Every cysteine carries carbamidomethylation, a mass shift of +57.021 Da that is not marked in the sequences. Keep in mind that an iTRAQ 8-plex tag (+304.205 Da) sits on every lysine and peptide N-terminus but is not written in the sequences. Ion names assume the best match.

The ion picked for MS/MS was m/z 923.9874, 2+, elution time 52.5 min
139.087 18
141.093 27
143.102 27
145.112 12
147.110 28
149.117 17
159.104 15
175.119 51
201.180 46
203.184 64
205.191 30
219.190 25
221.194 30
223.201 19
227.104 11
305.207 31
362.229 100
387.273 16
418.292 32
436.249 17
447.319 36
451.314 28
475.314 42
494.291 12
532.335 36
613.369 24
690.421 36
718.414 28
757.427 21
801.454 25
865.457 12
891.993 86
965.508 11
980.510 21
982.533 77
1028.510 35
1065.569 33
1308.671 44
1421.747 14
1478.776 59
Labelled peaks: 175.119: y1+, 387.273: y3+, 613.369: y5+, 757.427: y7+, 982.533: y9+, 362.229: b1+, 475.314: b2+, 532.335: b3+, 718.414: b4+, 865.457: b5+, 965.508: y9-NH3+, 1065.569: y10-CH4SO+, 1308.671: y12-CH4SO+, 1421.747: y13-CH4SO+, 801.454: b5-CH4SO+, 447.319: a2+, 690.421: a4+, 891.993: prec-CH4SO++
Sequences that fit:
#1 GIGWM(ox)PQGSPEVLR, probability 0.99
Monoisotopic mass: 1845.9714 Da; Mass error: -6.0 ppm; Backbone bonds with an ion: 9 of 13; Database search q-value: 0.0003; Neutral mass: 1845.960 Da; Residues the ladder does not order: P6-Q7, G8-S9, P10-E11, V12-L13

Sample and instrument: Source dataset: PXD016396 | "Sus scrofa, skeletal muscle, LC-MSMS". The analysed material came from Sus scrofa domesticus. Recorded for this sample: run type: fraction series; strain: Duroc x Landrace x Large White crossbred; material: longissimus dorsi skeletal muscle; multiplexed diets: control (1.31% lysine), lysine deficiency (0.83% lysine), lysine rescue, pooled reference; fraction: 8. The protease used was trypsin. Fragmentation was carried out by HCD, with Orbitrap Fusion as the instrument.